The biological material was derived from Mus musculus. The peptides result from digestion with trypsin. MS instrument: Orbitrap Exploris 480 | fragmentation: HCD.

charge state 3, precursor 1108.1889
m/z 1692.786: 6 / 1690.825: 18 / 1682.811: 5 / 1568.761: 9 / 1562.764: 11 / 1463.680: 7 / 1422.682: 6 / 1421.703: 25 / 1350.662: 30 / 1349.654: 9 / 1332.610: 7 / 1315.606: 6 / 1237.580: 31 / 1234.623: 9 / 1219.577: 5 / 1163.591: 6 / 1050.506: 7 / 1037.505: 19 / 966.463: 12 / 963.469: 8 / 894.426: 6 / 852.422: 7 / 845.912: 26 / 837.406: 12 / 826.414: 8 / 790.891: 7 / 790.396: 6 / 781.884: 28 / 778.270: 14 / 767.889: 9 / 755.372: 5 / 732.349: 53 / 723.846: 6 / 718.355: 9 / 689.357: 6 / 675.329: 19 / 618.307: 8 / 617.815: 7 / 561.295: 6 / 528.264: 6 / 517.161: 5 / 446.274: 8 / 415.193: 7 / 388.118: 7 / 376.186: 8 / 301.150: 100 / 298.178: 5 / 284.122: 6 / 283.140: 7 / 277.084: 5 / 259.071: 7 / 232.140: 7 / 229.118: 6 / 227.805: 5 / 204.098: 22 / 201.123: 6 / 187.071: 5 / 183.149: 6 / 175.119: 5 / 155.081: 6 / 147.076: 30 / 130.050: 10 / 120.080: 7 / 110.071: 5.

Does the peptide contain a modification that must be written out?
Modifications to report: none.

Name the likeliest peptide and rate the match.
DLFLEHAHSLADNVQPISTETTATNSDNPGQ
Conf.: 99%

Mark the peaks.
301.150 -> y3+, 732.349 -> b13++, 147.076 -> y1+, 781.884 -> b14++, 845.912 -> b15++, 204.098 -> y2+, 675.329 -> b12++, 1690.825 -> b15+, 837.406 -> b15-NH3++, 1562.764 -> b14+, 130.050 -> y1-NH3+, 1349.654 -> b12+, 1234.623 -> b11+, 963.469 -> b8+, 618.307 -> b5+, 376.186 -> b3+, 826.414 -> b7+, 415.193 -> y4+, 617.815 -> b11++, 1463.680 -> b13+, 283.140 -> y3-H2O+, 1050.506 -> b9+, 120.080 -> Imm-F, 155.081 -> internal PG, 229.118 -> b2+, 1163.591 -> b10+, 284.122 -> y3-NH3+, 528.264 -> internal PISTE, 201.123 -> a2+, 298.178 -> internal PIS, 755.372 -> b6+, 187.071 -> y2-NH3+, 110.071 -> Imm-H